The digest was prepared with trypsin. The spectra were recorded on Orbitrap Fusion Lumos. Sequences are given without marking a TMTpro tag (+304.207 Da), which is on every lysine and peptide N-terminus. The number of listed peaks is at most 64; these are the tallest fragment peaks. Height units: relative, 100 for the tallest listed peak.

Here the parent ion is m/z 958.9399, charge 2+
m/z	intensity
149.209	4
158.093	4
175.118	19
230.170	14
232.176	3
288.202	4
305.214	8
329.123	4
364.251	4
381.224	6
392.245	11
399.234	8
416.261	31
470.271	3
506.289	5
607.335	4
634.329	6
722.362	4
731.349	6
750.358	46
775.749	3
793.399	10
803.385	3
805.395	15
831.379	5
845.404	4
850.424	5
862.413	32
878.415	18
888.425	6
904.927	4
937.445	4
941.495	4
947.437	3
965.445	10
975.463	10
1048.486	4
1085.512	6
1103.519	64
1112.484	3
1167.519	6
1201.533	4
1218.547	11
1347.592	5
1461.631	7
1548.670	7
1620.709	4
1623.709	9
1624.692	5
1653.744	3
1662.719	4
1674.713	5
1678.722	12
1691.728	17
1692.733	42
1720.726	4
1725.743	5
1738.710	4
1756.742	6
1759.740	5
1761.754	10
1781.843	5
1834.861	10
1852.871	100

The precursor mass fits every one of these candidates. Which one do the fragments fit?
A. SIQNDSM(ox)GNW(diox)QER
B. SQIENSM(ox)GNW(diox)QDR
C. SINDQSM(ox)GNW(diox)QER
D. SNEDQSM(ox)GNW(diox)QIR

D: SNEDQSM(ox)GNW(diox)QIR. Match counts for b and y ions: 2 for A, 2 for B, 2 for C and 12 for D.

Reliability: 0.90
Fragment ions:
158.093,y1-NH3
175.118,y1
288.202,y2
305.214,whole tag
364.251,a1
392.245,b1
399.234,y3-NH3
416.261,y3
506.289,b2
607.335,a3
634.329,y4
722.362,a4
731.349,y5-NH3
750.358,b4
805.395,y6
850.424,a5
878.415,b5
888.425,y7-CH4SO
947.437,b6-H2O
965.445,b6
975.463,y8-CH4SO
1048.486,b7-CH4SO
1103.519,y9-CH4SO
1112.484,b7
1167.519,y9
1218.547,y10-CH4SO
1347.592,y11-CH4SO
1461.631,y12-CH4SO
1725.743,b12-NH3